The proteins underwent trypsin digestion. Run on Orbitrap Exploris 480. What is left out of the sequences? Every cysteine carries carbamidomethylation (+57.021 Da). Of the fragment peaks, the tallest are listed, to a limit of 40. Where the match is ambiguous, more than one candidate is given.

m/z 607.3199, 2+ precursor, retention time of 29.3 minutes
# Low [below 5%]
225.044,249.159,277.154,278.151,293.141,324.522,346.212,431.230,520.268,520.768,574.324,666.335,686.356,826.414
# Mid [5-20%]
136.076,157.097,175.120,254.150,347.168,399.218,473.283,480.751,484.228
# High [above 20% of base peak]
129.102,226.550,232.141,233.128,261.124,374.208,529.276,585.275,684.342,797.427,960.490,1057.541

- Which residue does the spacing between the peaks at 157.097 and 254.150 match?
  A difference of 97.053 is observed; it matches proline (P), residue mass 97.053.

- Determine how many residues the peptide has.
  11 residues.

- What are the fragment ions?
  {"a2": 129.10, "Y immonium": 136.08, "b2": 157.10, "y1": 175.12, "y2": 232.14, "int. PY-CO": 233.13, "int. YI-CO": 249.16, "b3": 254.15, "int. PY": 261.12, "int. YI": 277.15, "y5 2+": 293.14, "y3": 347.17, "int. PYI": 374.21, "y7 2+": 399.22, "y8 2+": 480.75, "y4": 484.23, "b10 2+": 520.27, "y9-NH3 2+": 520.77, "y9 2+": 529.28, "int. PYIVT": 574.32, "y5": 585.28, "y6-H2O": 666.34, "y6": 684.34, "y7": 797.43, "y8": 960.49, "y9": 1057.54}

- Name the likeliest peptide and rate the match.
  - GVPYIVTHDGR (confidence 99%)

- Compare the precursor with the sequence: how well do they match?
  The m/z should be 607.3198 in theory, so the error is +0.1 ppm.

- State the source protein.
  40S ribosomal protein S4 (FOMPIDRAFT_1022605, S8EEK6, Fomitopsis schrenkii), residues 117 to 127.

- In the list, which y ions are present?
  y1, y2, y3, y4, y5, y6, y7, y8 and y9.

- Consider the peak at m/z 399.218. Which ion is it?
  m/z 399.218 is y7 2+: the last 7 residues (IVTHDGR), charge 2+.